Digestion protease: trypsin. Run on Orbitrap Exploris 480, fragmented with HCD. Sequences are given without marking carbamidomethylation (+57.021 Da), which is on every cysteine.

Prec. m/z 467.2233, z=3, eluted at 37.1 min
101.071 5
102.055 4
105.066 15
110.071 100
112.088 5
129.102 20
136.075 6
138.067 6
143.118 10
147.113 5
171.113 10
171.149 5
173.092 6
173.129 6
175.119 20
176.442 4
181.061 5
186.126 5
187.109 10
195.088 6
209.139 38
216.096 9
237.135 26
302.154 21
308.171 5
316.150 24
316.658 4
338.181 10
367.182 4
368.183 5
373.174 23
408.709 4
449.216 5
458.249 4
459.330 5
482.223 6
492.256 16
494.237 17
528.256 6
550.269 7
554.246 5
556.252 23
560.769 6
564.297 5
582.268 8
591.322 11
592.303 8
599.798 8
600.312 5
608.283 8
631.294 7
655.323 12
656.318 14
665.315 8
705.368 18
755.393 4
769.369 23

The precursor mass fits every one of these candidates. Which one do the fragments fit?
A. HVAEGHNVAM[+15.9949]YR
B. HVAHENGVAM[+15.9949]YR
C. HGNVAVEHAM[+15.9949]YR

A
Per candidate, the matched b and y ions number 13 for A, 8 for B and 4 for C.

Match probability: 99%
Peak labels: 102.055: imm(E) | 110.071: imm(H) | 112.088: imm(R-NH3) | 136.075: imm(Y) | 143.118: internal-VA-CO | 171.113: internal-VA | 175.119: y1 | 195.088: internal-GH | 209.139: a2 | 237.135: b2 | 308.171: b3 | 316.150: b6 2+ | 338.181: y2 | 373.174: b7 2+ | 449.216: b9-H2O 2+ | 482.223: y8 2+ | 492.256: y4-CH4SO | 494.237: b5 | 550.269: y10-CH4SO 2+ | 556.252: y4 | 582.268: y10 2+ | 591.322: y5-CH4SO | 631.294: b6 | 655.323: y5 | 705.368: y6-CH4SO | 769.369: y6